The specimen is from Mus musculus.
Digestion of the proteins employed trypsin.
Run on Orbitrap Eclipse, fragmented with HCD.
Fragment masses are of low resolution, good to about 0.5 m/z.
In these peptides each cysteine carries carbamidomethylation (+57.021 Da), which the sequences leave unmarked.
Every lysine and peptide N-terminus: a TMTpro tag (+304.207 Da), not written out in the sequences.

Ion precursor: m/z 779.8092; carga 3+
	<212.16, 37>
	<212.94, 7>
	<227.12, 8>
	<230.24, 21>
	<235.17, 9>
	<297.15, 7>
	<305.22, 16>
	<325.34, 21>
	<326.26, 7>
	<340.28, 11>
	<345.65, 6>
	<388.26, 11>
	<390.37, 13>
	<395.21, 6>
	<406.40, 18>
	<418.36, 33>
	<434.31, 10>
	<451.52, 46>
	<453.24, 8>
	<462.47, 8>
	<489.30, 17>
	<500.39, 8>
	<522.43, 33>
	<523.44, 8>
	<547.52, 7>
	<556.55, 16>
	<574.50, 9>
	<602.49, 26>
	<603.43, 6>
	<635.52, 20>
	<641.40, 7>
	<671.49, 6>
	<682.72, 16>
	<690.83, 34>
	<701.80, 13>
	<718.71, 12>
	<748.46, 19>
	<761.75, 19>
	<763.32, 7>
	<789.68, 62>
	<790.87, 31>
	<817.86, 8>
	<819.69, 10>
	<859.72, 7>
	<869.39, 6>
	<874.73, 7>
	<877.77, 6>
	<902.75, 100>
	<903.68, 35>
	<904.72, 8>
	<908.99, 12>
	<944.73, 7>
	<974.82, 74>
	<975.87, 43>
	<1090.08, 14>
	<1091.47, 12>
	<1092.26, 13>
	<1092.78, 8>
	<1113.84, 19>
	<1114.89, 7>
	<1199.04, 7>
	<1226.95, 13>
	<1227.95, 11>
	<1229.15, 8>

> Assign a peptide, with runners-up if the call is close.
IASGGVLPNIHPELLAK 99%

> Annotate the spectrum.
390.37 [a(1)]; 418.36 [b(1)]; 451.52 [y(1)]; 489.30 [b(2)]; 500.39 [b(8)++]; 522.43 [y(2)]; 523.44 [y(2) M+1]; 556.55 [y(7)++]; 635.52 [y(3)]; 682.72 [b(11)++]; 690.83 [b(5)]; 718.71 [y(10)++]; 748.46 [y(4)]; 761.75 [a(6)]; 789.68 [b(6)]; 790.87 [b(6) M+1]; 859.72 [y(5)-H2O]; 874.73 [a(7)]; 877.77 [y(5)]; 902.75 [b(7)]; 903.68 [b(7) M+1]; 908.99 [b(15)++]; 974.82 [y(6)]; 975.87 [y(6) M+1]; 1113.84 [b(9)]; 1114.89 [b(9) M+1]; 1226.95 [b(10)]; 1227.95 [b(10) M+1]